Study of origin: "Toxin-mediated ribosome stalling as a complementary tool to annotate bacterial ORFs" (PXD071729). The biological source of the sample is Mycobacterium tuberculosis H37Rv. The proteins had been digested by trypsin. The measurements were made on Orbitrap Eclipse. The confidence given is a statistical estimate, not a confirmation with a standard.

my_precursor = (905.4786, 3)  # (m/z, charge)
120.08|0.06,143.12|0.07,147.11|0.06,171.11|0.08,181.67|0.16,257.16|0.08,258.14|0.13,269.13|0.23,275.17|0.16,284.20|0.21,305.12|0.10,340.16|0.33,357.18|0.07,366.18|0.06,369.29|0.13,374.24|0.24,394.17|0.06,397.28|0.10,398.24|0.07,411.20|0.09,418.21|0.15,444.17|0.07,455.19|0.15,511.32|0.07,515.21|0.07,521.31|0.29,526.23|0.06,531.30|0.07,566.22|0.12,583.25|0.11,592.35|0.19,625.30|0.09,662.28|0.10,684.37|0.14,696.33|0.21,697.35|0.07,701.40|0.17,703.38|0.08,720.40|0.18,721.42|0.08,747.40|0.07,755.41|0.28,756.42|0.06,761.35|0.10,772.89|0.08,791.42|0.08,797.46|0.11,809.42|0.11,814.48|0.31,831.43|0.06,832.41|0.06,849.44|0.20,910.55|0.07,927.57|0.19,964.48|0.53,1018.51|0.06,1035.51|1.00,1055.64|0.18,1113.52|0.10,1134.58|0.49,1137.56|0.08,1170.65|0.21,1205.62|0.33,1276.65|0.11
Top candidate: IGLINW(kyn)LIQDPGNAAVADEQAFVQK (0.90)
Modifications: oxidation to kynurenine on W6; Chemical formula: C122H192N32O38; Theoretical neutral mass: 2713.4075 Da; Matched intensity: 74%; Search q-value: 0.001; Protein match: Conserved protein (Rv2172c, O53506); Protein's organism: Mycobacterium tuberculosis; Precursor neutral mass: 2713.414 Da
Peak labels: F immonium = 120.08, a2 = 143.12, y1 = 147.11, b2 = 171.11, y2-H2O = 257.16, y2-NH3 = 258.14, int. PGN = 269.13, y2 = 275.17, b3 = 284.20, int. NW(kyn) = 305.12, int. PGNA = 340.16, int. IQD = 357.18, a4 = 369.29, y3 = 374.24, b4 = 397.28, int. GLIN = 398.24, int. PGNAA = 411.20, int. INW(kyn) = 418.21, int. ADEQ = 444.17, b5 = 511.32, y4 = 521.31, int. LINW(kyn) = 531.30, y5 = 592.35, b6-NH3 = 684.37, b6 = 701.40, y6-NH3 = 703.38, y6 = 720.40, y15²⁺ = 772.89, b7-NH3 = 797.46, b7 = 814.48, y7 = 849.44, b8-NH3 = 910.55, b8 = 927.57, y8 = 964.48, y9 = 1035.51, y10 = 1134.58, b10 = 1170.65, y11 = 1205.62, y12 = 1276.65